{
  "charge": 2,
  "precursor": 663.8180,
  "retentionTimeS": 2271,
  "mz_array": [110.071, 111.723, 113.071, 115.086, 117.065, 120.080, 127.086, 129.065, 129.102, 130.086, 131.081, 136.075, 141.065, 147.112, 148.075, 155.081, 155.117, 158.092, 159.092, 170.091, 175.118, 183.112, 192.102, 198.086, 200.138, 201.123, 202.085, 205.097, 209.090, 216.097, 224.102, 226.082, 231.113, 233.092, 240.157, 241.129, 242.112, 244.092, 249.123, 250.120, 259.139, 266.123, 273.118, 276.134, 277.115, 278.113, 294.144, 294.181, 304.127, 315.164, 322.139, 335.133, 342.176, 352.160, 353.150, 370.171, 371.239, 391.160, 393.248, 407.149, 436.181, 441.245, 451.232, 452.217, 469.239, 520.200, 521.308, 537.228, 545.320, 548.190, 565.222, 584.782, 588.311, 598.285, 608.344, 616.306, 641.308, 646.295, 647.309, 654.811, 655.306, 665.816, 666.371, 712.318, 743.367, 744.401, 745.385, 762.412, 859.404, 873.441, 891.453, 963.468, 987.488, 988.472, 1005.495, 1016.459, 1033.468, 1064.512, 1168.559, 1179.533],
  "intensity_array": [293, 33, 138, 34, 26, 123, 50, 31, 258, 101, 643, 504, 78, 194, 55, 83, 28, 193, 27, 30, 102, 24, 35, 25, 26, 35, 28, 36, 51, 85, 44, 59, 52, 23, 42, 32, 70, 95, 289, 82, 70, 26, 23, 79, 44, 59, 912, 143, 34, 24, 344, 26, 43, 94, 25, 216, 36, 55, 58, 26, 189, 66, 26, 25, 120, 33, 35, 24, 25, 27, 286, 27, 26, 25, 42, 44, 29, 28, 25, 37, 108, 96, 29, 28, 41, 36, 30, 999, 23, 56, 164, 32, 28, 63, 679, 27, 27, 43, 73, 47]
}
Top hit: (cam)-TYNEPGSQVFK 75%
Peak identities: 147.112 (y1), 294.181 (y2), 393.248 (y3), 521.308 (y4), 608.344 (y5), 762.412 (y7), 891.453 (y8), 1005.495 (y9), 1168.559 (y10), 584.782 (y10^2), 322.139 (b2), 436.181 (b3), 565.222 (b4), 129.102 (y1-H2O), 130.086 (y1-NH3), 744.401 (y7-H2O), 745.385 (y7-NH3), 873.441 (y8-H2O), 987.488 (y9-H2O), 988.472 (y9-NH3), 304.127 (b2-H2O), 131.081 (a1), 294.144 (a2), 537.228 (a4), 654.811 (precursor-H2O^2), 655.306 (precursor-NH3^2), 127.086 (int PG-CO), 155.081 (int PG), 198.086 (int SQ-H2O), 216.097 (int SQ), 224.102 (int PGS-H2O), 226.082 (int NE-H2O), 242.112 (int PGS), 244.092 (int NE), 273.118 (int GSQ), 278.113 (int YN), 315.164 (int SQV), 370.171 (int PGSQ), 469.239 (int PGSQV), 616.306 (int PGSQVF), 120.080 (imm F), 136.075 (imm Y)

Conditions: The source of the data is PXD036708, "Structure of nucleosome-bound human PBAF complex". Sample species: Homo sapiens. Sample details: strain: Expi293F; material: purified recombinant PBAF complex bound to acetylated nucleosome; treatment: DSS cross-linking with ADP-BeF3. enzyme=trypsin. MS/MS on Q Exactive, fragmentation by HCD.